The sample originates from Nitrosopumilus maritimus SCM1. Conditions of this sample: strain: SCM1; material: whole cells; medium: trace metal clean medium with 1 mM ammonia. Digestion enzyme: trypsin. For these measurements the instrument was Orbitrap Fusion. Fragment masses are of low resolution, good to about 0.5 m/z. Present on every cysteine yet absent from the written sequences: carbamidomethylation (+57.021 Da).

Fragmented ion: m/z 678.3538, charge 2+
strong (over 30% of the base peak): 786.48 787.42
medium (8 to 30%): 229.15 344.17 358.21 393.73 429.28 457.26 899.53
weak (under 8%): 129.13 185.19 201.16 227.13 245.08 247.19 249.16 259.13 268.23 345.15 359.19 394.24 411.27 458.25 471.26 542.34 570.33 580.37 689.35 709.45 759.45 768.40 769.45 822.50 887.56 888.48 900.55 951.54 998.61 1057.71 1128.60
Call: IDEVIPPWGSSR
ID confidence: probable, 90%
Modifications: none
Chemical formula: C61H94N16O19
Theoretical neutral mass: 1354.6881 Da
Mass error: +3.6 ppm
Bond coverage: 5 of 11
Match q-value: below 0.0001
Protein: 4-hydroxybutyrate--CoA ligase [ADP-forming] (Nmar_0206, A9A1Y1)
Position in protein: 337-348
Species: Nitrosopumilus maritimus
Measured neutral mass: 1354.693 Da
Ions assigned: 689.35 y6 | 786.48 y7 | 393.73 y7++ | 899.53 y8 | 998.61 y9 | 229.15 b2 | 358.21 b3 | 457.26 b4 | 570.33 b5 | 245.08 y2-NH3 | 768.40 y7-H2O | 769.45 y7-NH3 | 201.16 a2 | 429.28 a4 | 542.34 a5 | 359.19 b3 iso1 | 458.25 b4 iso1 | 787.42 y7 iso1 | 900.55 y8 iso1